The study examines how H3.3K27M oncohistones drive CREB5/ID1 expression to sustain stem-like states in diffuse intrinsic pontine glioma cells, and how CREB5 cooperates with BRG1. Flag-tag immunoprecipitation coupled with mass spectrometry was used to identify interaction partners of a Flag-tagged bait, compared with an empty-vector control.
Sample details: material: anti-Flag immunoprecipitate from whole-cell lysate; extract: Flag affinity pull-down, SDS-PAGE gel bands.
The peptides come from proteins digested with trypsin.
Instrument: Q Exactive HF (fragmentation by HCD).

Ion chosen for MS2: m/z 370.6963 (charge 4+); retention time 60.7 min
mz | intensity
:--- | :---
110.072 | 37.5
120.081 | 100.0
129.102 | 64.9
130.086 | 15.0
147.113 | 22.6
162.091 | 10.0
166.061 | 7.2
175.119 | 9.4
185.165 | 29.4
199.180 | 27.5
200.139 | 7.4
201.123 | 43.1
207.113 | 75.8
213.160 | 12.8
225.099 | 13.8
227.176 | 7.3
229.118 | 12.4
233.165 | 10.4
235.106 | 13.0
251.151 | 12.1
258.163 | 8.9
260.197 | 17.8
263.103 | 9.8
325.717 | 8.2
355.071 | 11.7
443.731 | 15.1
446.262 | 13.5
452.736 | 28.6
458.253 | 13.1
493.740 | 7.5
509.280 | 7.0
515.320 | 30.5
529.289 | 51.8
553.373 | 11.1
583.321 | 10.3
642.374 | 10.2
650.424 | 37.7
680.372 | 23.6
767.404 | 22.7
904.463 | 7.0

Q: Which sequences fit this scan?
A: SFDLIHSPHGELK (prob. 0.99)

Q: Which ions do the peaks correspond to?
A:
ion	m/z
y1+	147.113
y2+	260.197
y4+	446.262
y5+	583.321
y6+	680.372
y7+	767.404
y8+	904.463
y8++	452.736
y9++	509.280
b2+	235.106
y1-H2O+	129.102
y1-NH3+	130.086
y8-H2O++	443.731
a2+	207.113
int(LI-CO)	199.180
int(DL-CO)	201.123
int(HS)	225.099
int(LI)	227.176
int(DL)	229.118
int(IH)	251.151
int(FD)	263.103
H immonium	110.072
F immonium	120.081

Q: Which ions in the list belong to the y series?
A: y1, y2, y4, y5, y6, y7, y8 and y9.

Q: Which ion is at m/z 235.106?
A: m/z 235.106 = b2+; the first 2 residues (SF), charge 1+.

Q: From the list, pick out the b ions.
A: b2.